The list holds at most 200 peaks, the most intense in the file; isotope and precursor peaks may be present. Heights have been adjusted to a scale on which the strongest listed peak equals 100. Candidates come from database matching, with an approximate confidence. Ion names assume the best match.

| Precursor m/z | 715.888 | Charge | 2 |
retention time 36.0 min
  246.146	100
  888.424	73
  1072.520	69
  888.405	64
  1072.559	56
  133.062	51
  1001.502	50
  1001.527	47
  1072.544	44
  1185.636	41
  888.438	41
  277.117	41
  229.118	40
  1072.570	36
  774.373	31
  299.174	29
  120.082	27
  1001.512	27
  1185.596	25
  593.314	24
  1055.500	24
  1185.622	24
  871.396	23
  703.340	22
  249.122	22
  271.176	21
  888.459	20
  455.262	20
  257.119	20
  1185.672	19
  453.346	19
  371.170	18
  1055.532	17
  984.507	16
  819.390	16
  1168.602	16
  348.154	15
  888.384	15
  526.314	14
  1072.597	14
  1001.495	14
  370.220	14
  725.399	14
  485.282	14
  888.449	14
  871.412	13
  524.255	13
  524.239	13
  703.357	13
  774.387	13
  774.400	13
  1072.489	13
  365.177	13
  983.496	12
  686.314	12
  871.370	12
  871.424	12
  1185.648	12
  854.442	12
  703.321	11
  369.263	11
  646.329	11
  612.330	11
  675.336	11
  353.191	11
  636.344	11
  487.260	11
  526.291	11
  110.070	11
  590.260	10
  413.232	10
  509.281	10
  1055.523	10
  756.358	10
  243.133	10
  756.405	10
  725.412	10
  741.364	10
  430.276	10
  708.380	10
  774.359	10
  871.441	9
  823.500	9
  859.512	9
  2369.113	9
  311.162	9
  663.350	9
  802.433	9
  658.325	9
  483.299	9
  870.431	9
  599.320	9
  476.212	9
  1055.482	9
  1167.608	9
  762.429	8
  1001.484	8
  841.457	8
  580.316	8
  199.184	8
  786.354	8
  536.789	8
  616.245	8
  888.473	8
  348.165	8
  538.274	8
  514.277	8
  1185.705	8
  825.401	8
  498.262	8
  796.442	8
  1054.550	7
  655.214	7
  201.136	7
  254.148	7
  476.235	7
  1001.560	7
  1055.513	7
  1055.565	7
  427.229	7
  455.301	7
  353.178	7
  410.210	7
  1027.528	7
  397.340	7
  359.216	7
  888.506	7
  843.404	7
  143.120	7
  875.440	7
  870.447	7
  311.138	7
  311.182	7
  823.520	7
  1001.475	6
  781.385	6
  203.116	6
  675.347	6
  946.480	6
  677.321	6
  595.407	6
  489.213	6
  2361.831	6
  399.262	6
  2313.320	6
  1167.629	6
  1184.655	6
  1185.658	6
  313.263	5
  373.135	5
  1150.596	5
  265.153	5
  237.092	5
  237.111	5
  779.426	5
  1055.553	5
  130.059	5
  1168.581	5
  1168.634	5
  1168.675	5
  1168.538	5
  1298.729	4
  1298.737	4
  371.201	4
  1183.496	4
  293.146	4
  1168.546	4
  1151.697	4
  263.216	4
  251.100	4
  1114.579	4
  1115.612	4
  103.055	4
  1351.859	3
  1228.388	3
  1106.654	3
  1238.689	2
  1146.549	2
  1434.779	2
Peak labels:
* 133.062 = y1
* 246.146 = y2
* 277.117 = b2
* 348.154 = b3
* 476.212 = b4
* 590.260 = b6
* 703.340 = b7
* 774.373 = b8
* 888.424 = b9
* 1001.502 = b10
* 1072.544 = b11
* 1185.622 = b12
* 1298.729 = b13
* 229.118 = y2-NH3
* 413.232 = y4-NH3
* 526.314 = y5-NH3
* 686.314 = b7-NH3
* 756.358 = b8-H2O
* 871.396 = b9-NH3
* 983.496 = b10-H2O
* 1054.550 = b11-H2O
* 1055.523 = b11-NH3
* 1167.608 = b12-H2O
* 1168.602 = b12-NH3
* 249.122 = a2
* 675.347 = a7
* 120.082 = immonium F
Interpretation: FEAQGGLANIAILN
Confidence in the match: almost certain, 99%
Chemical formula: C64H103N17O20
Calculated monoisotopic mass: 1429.7565 Da
Backbone bonds with an ion: 11 of 13
Source protein: HLA class II histocompatibility antigen, DP alpha 1 chain (HLA-DPA1, P20036)
Protein's organism: Homo sapiens
Order not fixed by the main ion series: F1-E2

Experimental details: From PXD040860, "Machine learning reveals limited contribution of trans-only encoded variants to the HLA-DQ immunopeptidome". Source species: Homo sapiens. Recorded for this sample: run type: fraction series; strain: IHW09090; material: HLA-homozygous B lymphoblastoid cells; medium: RPMI with 15% fetal bovine serum and sodium pyruvate; extract: HLA-DQ-bound peptides (SPVL3 antibody affinity eluate); fraction: RP-HPLC fraction 24. Protease treatment was omitted before the peptides were measured. The peptides were measured on TripleTOF 5600.